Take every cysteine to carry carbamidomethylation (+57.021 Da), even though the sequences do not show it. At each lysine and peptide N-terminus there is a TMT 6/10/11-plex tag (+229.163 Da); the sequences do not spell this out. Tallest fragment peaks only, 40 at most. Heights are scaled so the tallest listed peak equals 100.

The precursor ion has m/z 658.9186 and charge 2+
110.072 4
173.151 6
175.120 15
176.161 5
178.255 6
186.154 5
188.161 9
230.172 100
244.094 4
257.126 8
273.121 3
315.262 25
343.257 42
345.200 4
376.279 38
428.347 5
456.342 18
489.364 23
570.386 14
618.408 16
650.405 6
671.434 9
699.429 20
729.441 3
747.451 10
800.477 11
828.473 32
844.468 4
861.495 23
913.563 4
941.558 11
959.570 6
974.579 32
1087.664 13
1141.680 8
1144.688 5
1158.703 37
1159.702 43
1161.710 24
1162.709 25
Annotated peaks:
| m/z | ion |
|---|---|
| 376.279 | y1 +K |
| 489.364 | y2 +L |
| 618.408 | y3 +E |
| 747.451 | y4 +E |
| 861.495 | y5 +N |
| 974.579 | y6 +L |
| 343.257 | b1 +L |
| 456.342 | b2 +L |
| 570.386 | b3 +N |
| 699.429 | b4 +E |
| 828.473 | b5 +E |
| 941.558 | b6 +L |
| 729.441 | y4-H2O |
| 844.468 | y5-NH3 |
| 315.262 | a1 |
| 428.347 | a2 |
| 671.434 | a4 |
| 800.477 | a5 |
| 913.563 | a6 |
| 650.405 | precursor-NH3^2+ |
| 244.094 | NE internal |
| 230.172 | cleaved tag |
Proposed peptides:
1) LLNEELK | near certain, 99%
PTMs: only the fixed ones; Error: +8.3 ppm; Protein: Beta-lactamase domain protein (Dhaf_1187, B8G130); Observed mass: 1315.823 Da; Stretches of unproven order: none

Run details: The sample under study is from Desulfitobacterium hafniense DCB-2. Sample details: strain: DCB-2; material: cells; extract: OFF-Gel peptide fraction; fraction: 01. Digestion was done with trypsin. These are HCD spectra acquired on Orbitrap Fusion Lumos.